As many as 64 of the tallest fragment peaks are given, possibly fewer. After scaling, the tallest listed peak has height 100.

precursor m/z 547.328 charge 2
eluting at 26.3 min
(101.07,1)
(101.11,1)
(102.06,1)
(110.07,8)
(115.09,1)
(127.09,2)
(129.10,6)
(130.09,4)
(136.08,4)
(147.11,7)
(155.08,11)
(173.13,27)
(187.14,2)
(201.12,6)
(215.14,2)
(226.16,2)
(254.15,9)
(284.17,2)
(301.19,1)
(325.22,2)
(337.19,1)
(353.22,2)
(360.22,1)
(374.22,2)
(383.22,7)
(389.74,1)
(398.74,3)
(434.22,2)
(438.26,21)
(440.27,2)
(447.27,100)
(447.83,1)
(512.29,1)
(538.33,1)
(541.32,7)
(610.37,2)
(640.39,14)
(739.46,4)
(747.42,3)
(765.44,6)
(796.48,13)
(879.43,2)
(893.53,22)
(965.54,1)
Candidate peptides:
1. SLPGVVTRHK (confidence 99%)
Monoisotopic mass: 1092.6404 Da
Intensity explained: 87%
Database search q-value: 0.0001
Source protein: Isocitrate dehydrogenase [NAD] subunit gamma, mitochondrial (IDH3G, P51553)
Precursor neutral mass: 1092.641 Da
Marked peaks:
101.11: K immonium
110.07: H immonium
127.09: internal PG-CO
129.10: y1-H2O+
130.09: y1-NH3+
147.11: y1+
155.08: internal PG
173.13: a2+
201.12: b2+
254.15: internal PGV
284.17: y2+
337.19: b4-H2O+
353.22: internal PGVV
389.74: y7-H2O++
398.74: y7++
438.26: y8-H2O++
440.27: y3+
447.27: y8++
538.33: precursor-H2O++
541.32: y4+
610.37: internal PGVVTR
640.39: y5+
739.46: y6+
796.48: y7+
893.53: y8+

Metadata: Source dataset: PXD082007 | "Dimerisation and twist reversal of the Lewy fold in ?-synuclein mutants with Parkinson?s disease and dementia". Source species: Homo sapiens. Peptides were produced with trypsin as the protease. For these spectra the fragmentation method was HCD.